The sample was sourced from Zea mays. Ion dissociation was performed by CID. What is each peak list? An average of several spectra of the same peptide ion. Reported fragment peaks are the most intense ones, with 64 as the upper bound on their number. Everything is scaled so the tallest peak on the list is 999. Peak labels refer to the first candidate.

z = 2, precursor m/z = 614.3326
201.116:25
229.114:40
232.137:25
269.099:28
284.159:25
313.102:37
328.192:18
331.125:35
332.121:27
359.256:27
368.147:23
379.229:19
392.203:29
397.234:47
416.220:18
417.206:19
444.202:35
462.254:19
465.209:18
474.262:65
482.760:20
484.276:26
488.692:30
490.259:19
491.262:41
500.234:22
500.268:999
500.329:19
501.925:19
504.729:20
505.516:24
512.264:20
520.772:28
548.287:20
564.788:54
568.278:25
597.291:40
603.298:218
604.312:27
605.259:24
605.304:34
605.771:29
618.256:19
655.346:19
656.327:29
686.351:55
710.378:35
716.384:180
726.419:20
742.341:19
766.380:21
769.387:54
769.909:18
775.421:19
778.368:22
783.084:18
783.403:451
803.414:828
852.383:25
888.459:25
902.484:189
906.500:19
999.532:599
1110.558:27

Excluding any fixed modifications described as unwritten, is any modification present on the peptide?
No, none.

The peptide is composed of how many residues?
Its length is 11 residues.

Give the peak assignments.
201.116 is a2, 229.114 is b2, 232.137 is y2, 284.159 is int. PVS, 328.192 is y3-NH3, 397.234 is int. PVSL, 474.262 is y4, 484.276 is a5, 491.262 is y9-H2O²⁺, 500.268 is y9²⁺, 512.264 is b5, 564.788 is y10²⁺, 603.298 is y5, 716.384 is y6, 803.414 is y7, 902.484 is y8, 999.532 is y9, 1110.558 is y10-H2O

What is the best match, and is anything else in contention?
1. VEPVSLEELGR - 99%

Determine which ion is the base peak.
For m/z 500.268, the assignment is y9²⁺: the last 9 residues (PVSLEELGR), charge 2+.

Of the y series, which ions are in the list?
y2, y4, y5, y6, y7, y8, y9 and y10.